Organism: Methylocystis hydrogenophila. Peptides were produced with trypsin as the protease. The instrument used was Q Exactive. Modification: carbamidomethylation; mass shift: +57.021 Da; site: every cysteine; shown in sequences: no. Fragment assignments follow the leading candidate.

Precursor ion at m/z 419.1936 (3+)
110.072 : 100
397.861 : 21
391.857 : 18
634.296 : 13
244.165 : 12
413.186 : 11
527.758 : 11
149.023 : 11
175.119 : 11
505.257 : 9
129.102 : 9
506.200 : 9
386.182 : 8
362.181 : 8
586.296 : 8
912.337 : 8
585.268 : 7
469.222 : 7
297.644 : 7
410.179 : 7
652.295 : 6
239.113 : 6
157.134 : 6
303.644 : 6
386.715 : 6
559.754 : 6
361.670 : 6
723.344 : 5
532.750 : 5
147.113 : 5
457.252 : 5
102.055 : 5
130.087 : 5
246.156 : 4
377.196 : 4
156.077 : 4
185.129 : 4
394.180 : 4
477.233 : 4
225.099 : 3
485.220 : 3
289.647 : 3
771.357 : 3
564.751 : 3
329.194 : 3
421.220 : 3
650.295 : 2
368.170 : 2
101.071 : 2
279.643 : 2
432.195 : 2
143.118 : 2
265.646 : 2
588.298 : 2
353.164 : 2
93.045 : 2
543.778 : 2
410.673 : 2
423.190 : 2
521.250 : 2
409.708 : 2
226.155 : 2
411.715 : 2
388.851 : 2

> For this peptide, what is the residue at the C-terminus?
It is arginine (R).

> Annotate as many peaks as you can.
{"y1": 175.119, "y2": 246.156, "y3": 377.196, "y4": 505.257, "y5": 634.296, "y6": 771.357, "y6^2": 386.182, "y9^2": 559.754, "b2": 239.113, "b4": 485.220, "y9-CH4SO^2": 527.758, "b4-CH4SO": 421.220, "parent-CH4SO^3": 397.861, "parent-H2O^3": 413.186, "immonium Q": 101.071, "immonium E": 102.055, "immonium H": 110.072}

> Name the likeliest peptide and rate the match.
- HTM(ox)VHEQMAR (very likely, 90%)
- HTMVHEQM(ox)AR (long shot, 5%)
The fragments leave the site open.

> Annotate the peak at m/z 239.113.
Ion: b2. m/z: 239.113. Corresponds to the first 2 residues (HT), charge 1+.

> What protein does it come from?
Citrate synthase (gltA, A0A9W6GSQ0, Methylocystis echinoides), residues 111 to 120 (other genes whose proteins hold it: 2).